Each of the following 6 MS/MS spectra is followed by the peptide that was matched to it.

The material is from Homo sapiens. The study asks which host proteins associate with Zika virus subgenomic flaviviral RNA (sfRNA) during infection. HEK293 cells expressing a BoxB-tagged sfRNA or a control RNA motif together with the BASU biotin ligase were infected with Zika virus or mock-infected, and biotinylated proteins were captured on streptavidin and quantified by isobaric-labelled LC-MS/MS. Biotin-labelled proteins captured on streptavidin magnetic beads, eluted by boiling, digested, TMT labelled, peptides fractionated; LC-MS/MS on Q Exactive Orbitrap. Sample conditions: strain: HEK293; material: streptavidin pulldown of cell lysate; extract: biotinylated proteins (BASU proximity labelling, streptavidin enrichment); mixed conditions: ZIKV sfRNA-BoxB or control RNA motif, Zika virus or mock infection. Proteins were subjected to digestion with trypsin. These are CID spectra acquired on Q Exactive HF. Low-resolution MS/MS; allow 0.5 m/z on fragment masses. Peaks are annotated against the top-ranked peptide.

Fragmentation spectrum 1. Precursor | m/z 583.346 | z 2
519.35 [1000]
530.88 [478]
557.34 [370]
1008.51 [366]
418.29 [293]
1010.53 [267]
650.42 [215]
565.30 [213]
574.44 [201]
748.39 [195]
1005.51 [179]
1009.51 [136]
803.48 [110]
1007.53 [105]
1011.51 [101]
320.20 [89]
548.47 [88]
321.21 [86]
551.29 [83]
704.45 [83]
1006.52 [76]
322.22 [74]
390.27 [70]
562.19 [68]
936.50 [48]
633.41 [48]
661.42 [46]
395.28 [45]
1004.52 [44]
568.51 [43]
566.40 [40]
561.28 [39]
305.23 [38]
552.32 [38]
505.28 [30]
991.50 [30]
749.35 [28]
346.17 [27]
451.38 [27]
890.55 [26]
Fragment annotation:
- 346.17: y3-NH3
- 390.27: a1
- 418.29: b1
- 505.28: b2
- 574.44: p-H2O 2+
- 633.41: b4
- 661.42: y7
- 704.45: b5
- 748.39: y8
- 749.35: y8 iso1
- 803.48: b6
- 890.55: b7
- 991.50: b8
Sequence: (tmtpro)-LSGAAVSTR - 99%
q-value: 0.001 | From protein: KH homology domain-containing protein 4 (KHDC4, Q7Z7F0)

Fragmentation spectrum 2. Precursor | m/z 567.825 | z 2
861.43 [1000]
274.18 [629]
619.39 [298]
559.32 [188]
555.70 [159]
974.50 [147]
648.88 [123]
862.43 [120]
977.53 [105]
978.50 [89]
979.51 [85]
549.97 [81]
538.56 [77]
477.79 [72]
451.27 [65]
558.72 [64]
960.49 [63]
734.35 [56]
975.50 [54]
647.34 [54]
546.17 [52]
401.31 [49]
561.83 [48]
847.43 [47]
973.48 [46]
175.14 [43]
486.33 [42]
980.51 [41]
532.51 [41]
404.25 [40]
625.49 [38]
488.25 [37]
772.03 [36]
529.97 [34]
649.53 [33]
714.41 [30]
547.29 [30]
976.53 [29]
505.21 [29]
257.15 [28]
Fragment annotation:
- 175.14: y1
- 257.15: y2-NH3
- 274.18: y2
- 404.25: b1
- 488.25: y4
- 619.39: a3
- 647.34: b3
- 714.41: y6-NH3
- 861.43: b5
- 862.43: b5 iso1
- 960.49: b6
Sequence: (tmtpro)-VNEVDVR - 90%
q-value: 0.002

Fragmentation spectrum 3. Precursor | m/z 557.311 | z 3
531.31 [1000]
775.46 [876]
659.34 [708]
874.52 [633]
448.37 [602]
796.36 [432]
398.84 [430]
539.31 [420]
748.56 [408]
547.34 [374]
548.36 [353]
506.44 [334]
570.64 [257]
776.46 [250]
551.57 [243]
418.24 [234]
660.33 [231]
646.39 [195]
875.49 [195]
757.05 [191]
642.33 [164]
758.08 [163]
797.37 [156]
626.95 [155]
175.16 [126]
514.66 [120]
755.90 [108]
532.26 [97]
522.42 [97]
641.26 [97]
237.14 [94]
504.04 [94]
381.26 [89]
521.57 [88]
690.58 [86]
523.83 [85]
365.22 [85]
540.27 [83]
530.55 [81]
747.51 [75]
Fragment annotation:
- 175.16: y1
- 398.84: y6 2+
- 418.24: y3
- 448.37: y7 2+
- 506.44: b6 2+
- 531.31: y4
- 532.26: y4 iso1
- 547.34: b2
- 551.57: p-H2O 3+
- 570.64: b7 2+
- 626.95: y10 2+ or b8 2+
- 642.33: y5-NH3
- 646.39: b3
- 659.34: y5
- 660.33: y5 iso1
- 747.51: a4
- 748.56: b10 2+
- 775.46: b4
- 776.46: b4 iso1
- 796.36: y6
- 797.37: y6 iso1
- 874.52: b5
- 875.49: b5 iso1
Sequence: (tmtpro)-LEVEVHQLQDR - 99%
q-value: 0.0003 | From protein: GRIP and coiled-coil domain-containing protein 1 (GCC1, Q96CN9)

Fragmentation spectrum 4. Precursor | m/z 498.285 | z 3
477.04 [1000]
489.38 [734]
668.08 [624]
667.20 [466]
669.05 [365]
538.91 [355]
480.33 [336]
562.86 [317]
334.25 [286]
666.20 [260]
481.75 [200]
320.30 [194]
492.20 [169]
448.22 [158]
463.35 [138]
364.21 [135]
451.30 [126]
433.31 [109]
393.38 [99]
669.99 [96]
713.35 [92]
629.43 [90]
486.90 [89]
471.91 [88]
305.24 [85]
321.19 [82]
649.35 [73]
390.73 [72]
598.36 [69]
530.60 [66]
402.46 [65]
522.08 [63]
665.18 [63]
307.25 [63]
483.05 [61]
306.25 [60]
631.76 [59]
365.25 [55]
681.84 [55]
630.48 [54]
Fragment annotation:
- 334.25: b3 2+
- 390.73: b4 2+
- 433.31: b1 or y1-H2O
- 448.22: b5 2+
- 451.30: y1
- 598.36: y2
- 649.35: b3-H2O
- 667.20: b3
- 713.35: y3
Sequence: (tmtpro)-QPHLDM(ox)K(tmtpro) - 98%
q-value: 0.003 | From protein: Peptidyl-prolyl cis-trans isomerase-like 3 (PPIL3, Q9H2H8)

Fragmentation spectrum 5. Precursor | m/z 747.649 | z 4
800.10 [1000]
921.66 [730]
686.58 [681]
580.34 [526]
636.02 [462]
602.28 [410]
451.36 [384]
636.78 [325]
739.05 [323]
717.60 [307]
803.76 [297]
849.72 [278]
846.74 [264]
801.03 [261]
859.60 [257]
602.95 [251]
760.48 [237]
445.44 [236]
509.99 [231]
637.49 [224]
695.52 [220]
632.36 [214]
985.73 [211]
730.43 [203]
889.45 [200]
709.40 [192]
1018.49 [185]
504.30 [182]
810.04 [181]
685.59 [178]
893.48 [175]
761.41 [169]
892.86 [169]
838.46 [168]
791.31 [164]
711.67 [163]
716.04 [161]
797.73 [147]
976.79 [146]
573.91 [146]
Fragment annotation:
- 451.36: y1
- 504.30: b2
- 580.34: y2
- 632.36: b3
- 636.02: y5 2+
- 685.59: y6 2+
- 686.58: b10-H2O 2+
- 695.52: b10 2+
- 709.40: y3
- 760.48: b4
- 800.10: y8 2+
- 810.04: b12 2+
- 838.46: y4
- 849.72: y9 2+
- 859.60: b13 2+
- 889.45: b5
- 893.48: y10 2+
- 921.66: y11 2+
- 985.73: y12 2+
- 1018.49: b6
Sequence: (tmtpro)-AQQQEEQGSVNDVK(tmtpro)EEEK(tmtpro) - 99%
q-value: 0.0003 | From protein: Ribosomal biogenesis protein LAS1L (LAS1L, Q9Y4W2)

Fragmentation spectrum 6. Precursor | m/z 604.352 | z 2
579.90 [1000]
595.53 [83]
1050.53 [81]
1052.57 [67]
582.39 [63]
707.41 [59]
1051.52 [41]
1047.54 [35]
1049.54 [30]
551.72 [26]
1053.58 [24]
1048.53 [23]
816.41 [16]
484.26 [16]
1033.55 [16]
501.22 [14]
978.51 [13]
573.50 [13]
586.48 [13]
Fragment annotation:
- 595.53: p-H2O 2+
- 707.41: b4
- 1033.55: b7
Sequence: (tmtpro)-STLTPTQR - 90%
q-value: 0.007 | From protein: Nuclear receptor corepressor 1 (NCOR1, O75376)